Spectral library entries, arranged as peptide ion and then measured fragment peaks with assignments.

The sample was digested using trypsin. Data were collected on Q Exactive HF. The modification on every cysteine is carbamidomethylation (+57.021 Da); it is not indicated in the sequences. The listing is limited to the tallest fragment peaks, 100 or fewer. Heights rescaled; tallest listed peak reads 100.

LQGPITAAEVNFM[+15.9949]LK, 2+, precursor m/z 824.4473
115.087 18
120.081 51 immonium F
127.087 31
129.103 58 y1-H2O
130.086 24 y1-NH3
131.118 62
136.076 100
141.103 23
143.082 17
143.118 34
147.113 38 y1
155.082 76
157.134 29
159.092 22
169.098 43
169.134 18
171.113 21
173.129 21
175.119 55
183.150 65
185.129 44
186.088 14
187.108 12
187.145 11
197.129 20
200.140 13
201.124 31
208.096 11
211.145 25
212.103 13
213.087 12
213.160 11
215.139 19
216.098 11
225.123 35 b2-NH3
226.120 14
227.102 11
228.135 12
229.118 17
230.115 13
231.062 23
231.097 10
240.135 13
240.171 28
242.150 70 b2
244.093 22
256.166 12
260.197 16 y2
266.114 15
268.166 37 GPI internal
273.072 11
288.204 62
294.182 31 PIT-H2O internal
299.172 31 b3
312.192 11 PIT internal
343.162 12 EVN internal
343.236 10 y3-CH4SO
351.203 33
369.215 16 GPIT internal
379.200 14 b4-NH3
388.099 26
402.170 14
407.235 21 y3
438.236 13
462.236 16
485.309 13
487.170 17
554.303 15 y4
558.208 12
604.348 11 y5-CH4SO
645.348 20
663.370 10
668.347 28 y5
700.377 17
703.418 15 y6-CH4SO
759.402 14
767.412 22 y6
832.459 16 y7-CH4SO
863.453 10
887.474 16
896.458 27 y7
903.500 29 y8-CH4SO
962.499 13
967.493 61 y8
974.534 38 y9-CH4SO
975.523 16
1034.551 26
1038.527 54 y9
1075.582 40 y10-CH4SO
1106.551 10
1117.554 10
1122.556 13 y10-NH3
1139.580 69 y10
1149.577 15
1250.637 23
1342.746 38 y13-CH4SO
1349.729 14 y12
1350.704 11
1351.663 29
1406.740 32 y13
P(correct): 99%

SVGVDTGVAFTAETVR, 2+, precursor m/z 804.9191
112.088 3 immonium R-NH3
114.091 4
116.731 4
120.081 17 immonium F
126.056 4
129.103 58 VG-CO internal
130.050 3
130.065 3
130.086 6
133.043 3
136.076 17
140.739 3
143.118 8 VA-CO internal
147.113 9
155.082 5
157.097 18 VG internal
159.077 4 TG internal
159.092 5
159.113 91 a2
169.098 3 b2-H2O
169.134 4
171.077 3
171.114 3 VA internal
173.129 3 TV-CO internal
175.119 27 y1
183.150 6
185.128 3
185.165 4
187.108 64 b2
189.087 5 DT-CO internal
197.129 5
199.072 4 DT-H2O internal
199.108 4
199.180 3
200.140 3
201.124 6 TV internal
209.093 3
211.145 4
213.124 3
213.161 3
215.102 4 VD internal
215.139 4
216.098 4
217.082 9 DT internal
226.119 7 b3-H2O
228.135 8 GVA internal
240.134 5 TGV-H2O internal
244.130 82 b3
256.093 8 DTG-H2O internal
258.144 5 TGV internal
272.125 17 GVD internal
274.104 6 DTG internal
274.188 4 y2
279.134 4
280.132 3
298.176 4
299.173 4
315.203 27 a4
325.188 4 b4-H2O
327.168 6
329.183 3 TGVA internal
343.199 7 b4
345.178 4
355.162 6
358.211 3 y3-NH3
371.193 6 VGVD internal
373.173 11 GVDT internal
375.236 11 y3
423.187 3
427.218 4
430.196 4
440.216 4 b5-H2O
442.195 5
444.207 4
458.226 4 b5
499.217 4
501.270 5
504.278 6 y4
523.253 4
529.263 3
541.263 5 b6-H2O
575.316 12 y5
580.276 4
598.287 6 b7-H2O
616.300 5 b7
676.363 29 y6
702.350 3
823.432 45 y7
876.452 3 y8-H2O
877.453 4
894.470 100 y8
993.537 22 y9
1050.560 59 y10
1098.505 3
1107.567 4
1151.611 42 y11
1248.619 8 y12-H2O
1266.635 76 y12
1365.695 4 y13
1422.724 24 y14
P(correct): 99%